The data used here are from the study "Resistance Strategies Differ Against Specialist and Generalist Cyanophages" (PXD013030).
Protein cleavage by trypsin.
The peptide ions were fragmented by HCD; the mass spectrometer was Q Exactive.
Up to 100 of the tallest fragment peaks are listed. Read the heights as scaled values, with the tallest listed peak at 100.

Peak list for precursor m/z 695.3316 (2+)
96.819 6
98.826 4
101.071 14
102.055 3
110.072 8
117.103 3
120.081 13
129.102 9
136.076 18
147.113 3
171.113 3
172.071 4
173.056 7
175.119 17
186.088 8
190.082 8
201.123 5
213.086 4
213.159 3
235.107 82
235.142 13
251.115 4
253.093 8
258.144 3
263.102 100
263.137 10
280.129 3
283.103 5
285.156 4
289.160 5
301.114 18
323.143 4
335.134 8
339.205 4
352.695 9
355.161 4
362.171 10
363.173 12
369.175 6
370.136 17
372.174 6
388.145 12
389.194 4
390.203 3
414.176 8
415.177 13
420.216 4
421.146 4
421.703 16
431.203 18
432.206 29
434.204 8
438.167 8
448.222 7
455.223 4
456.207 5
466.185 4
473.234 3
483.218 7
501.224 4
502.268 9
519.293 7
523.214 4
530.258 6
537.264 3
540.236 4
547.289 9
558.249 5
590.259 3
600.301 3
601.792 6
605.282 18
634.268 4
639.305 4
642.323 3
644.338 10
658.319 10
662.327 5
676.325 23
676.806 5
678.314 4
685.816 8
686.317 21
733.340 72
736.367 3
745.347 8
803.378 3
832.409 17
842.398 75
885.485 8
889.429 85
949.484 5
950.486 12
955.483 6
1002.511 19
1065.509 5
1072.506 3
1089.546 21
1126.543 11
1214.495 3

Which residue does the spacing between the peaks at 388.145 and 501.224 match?
Observed difference: 113.079. Matching residue: leucine or isoleucine (L/I). Residue mass: 113.084.

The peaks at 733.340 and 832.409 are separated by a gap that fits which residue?
Gap of 99.069 observed, consistent with residue mass 99.068 for valine (V).

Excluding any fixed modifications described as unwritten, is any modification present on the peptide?
No, there is none to report.

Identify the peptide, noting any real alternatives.
DGQSLGVGAGQMNR [confident]

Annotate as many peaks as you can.
101.071: immonium Q, 173.056: b_2+, 175.119: y_1+, 186.088: int(GAG), 258.144: int(SLG), 283.103: b_3-H2O+, 285.156: int(GVGA), 289.160: y_2+, 301.114: b_3+, 370.136: b_4-H2O+, 388.145: b_4+, 473.234: a_5+, 483.218: b_5-H2O+, 501.224: b_5+, 530.258: a_6+, 540.236: b_6-H2O+, 558.249: b_6+, 600.301: y_12-H2O++, 605.282: y_5+, 639.305: b_7-H2O+, 676.325: y_6+, 733.340: y_7+, 832.409: y_8+, 842.398: b_10+, 889.429: y_9+, 1002.511: y_10+, 1089.546: y_11+

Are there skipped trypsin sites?
No missed sites.